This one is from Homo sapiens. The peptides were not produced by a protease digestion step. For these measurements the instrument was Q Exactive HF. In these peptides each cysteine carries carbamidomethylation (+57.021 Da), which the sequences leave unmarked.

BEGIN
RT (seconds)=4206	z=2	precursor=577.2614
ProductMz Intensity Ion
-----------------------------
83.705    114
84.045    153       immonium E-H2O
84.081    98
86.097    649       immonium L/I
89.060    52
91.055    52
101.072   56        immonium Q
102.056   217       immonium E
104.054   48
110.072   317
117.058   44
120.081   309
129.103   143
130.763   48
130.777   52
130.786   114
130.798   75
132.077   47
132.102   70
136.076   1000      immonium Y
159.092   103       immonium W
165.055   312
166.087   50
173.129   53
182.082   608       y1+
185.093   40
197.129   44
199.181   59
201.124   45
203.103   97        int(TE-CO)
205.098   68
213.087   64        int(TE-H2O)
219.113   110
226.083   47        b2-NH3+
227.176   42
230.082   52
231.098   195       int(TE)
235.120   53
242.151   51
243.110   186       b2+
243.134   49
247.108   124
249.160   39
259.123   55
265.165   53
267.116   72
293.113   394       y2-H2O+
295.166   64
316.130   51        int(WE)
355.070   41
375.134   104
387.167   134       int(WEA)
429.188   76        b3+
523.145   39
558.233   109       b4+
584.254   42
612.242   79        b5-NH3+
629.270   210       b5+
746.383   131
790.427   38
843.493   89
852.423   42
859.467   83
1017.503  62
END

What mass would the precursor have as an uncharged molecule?
1152.508 Da, calculated as (m/z − 1.00728) × 2.

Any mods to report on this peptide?
No modification to report.

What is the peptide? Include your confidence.
NQWEALTEY
Confidence in the match: 0.99

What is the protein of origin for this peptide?
Transformation/transcription domain-associated protein (TRRAP, Q9Y4A5), residues 2832 to 2840.